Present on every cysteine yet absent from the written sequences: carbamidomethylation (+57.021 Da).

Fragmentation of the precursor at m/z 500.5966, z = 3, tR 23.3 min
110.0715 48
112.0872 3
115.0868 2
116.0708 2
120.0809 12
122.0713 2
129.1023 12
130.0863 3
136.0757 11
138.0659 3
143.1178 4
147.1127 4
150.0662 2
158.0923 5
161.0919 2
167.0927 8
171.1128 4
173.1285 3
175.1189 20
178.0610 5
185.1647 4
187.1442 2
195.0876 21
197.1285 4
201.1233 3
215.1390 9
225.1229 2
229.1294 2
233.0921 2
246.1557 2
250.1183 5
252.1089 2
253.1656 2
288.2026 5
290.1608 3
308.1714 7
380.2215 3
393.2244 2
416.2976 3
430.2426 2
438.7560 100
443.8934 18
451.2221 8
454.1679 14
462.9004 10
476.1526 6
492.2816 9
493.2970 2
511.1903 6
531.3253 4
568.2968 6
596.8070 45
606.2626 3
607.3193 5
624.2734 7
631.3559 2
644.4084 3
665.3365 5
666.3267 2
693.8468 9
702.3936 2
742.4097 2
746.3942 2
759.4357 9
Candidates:
* IGHGSGDLRDVFAR, probability 99%
Formula: C64H102N22O20 | Calculated monoisotopic mass: 1498.7641 Da | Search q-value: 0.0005 | Protein match: S-adenosylmethionine synthase (mat, O27429) | Location: 134-147 | Protein's organism: Methanothermobacter thermautotrophicus | Neutral mass: 1498.768 Da | Residues the ladder does not order: S5-D7, L8-R9, D10-V11
Fragment assignments: y7^2 at 438.76; Imm-H at 110.07; y11^2 at 596.81; internal GH at 195.09; y1 at 175.12; y12^3 at 443.89; Imm-F at 120.08; y13^3 at 462.90; y13^2 at 693.85; internal GH-CO at 167.09; b3 at 308.17; b7 at 624.27; y10^2 at 568.30; y12^2 at 665.34; y5 at 607.32; y1-NH3 at 158.09; a2 at 143.12; b2 at 171.11; b3-H2O at 290.16; b7-H2O at 606.26; Imm-R-NH3 at 112.09; y3 at 393.22; y2-NH3 at 229.13; internal GHG at 252.11; y2 at 246.16; y7-NH3^2 at 430.24; y6-NH3 at 746.39

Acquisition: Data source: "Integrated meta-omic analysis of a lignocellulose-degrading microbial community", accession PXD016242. Sample details: organism: SEM1b microbial consortium (Ruminiclostridium thermocellum, Coprothermobacter proteolyticus, Methanothermobacter thermautotrophicus and others); material: cells from culture; medium: spruce cellulose medium; time: 23 h. Digestion protease: trypsin. Instrument: Q Exactive, HCD.